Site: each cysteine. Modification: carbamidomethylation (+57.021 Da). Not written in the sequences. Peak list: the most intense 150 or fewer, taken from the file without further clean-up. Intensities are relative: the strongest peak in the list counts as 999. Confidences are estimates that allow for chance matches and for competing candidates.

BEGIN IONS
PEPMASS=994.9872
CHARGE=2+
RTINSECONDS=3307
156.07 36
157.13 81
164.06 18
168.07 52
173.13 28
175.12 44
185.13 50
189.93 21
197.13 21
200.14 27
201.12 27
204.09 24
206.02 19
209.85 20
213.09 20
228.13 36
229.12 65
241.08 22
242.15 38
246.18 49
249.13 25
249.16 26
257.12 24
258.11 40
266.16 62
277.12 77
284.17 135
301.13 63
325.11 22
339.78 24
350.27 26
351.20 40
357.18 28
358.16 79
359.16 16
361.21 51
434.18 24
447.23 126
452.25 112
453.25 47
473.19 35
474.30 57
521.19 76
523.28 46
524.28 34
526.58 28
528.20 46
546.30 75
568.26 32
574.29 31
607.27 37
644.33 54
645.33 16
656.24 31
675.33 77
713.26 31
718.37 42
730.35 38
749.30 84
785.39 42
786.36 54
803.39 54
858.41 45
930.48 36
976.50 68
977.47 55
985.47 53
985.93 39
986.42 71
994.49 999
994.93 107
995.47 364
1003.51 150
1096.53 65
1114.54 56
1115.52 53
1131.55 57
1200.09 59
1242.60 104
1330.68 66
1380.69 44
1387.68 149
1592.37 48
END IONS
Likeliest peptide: AIGSGSEGAQQSLQEVYHK (99%)
Mods: none
Chemical formula: C84H133N25O31
Precursor error: -0.0 ppm
Cleavages seen: 12 of 18
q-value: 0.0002
Protein: Proteasome subunit alpha type (g.15575, A0A1B6EX92)
Observed mass: 1987.960 Da
Order not fixed by the main ion series: A1-I2, S4-E7, S12-L13, H18-K19
Fragment annotation: [(1003.51, "y8+"), (1387.68, "y12+"), (284.17, "y2+"), (447.23, "y3+"), (1242.60, "y10-NH3+"), (157.13, "a2+"), (675.33, "y5+"), (546.30, "y4+"), (1330.68, "y11+"), (266.16, "y2-H2O+"), (1114.54, "y9-NH3+"), (803.39, "y6+"), (786.36, "y6-NH3+"), (185.13, "b2+"), (858.41, "b10+"), (785.39, "y6-H2O+"), (258.11, "internal-EGA"), (242.15, "b3+"), (730.35, "b9+"), (357.18, "internal-QEV"), (257.12, "internal-GAQ")]

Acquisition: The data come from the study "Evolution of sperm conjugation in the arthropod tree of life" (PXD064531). Experimental condition: organism: Cuerna striata; material: spermatostyles (pooled from several males); extract: SDS-PAGE gel slice, in-gel tryptic digest; fraction: gel slice 2. Proteolysis was carried out with trypsin. MS used: Orbitrap Fusion Lumos.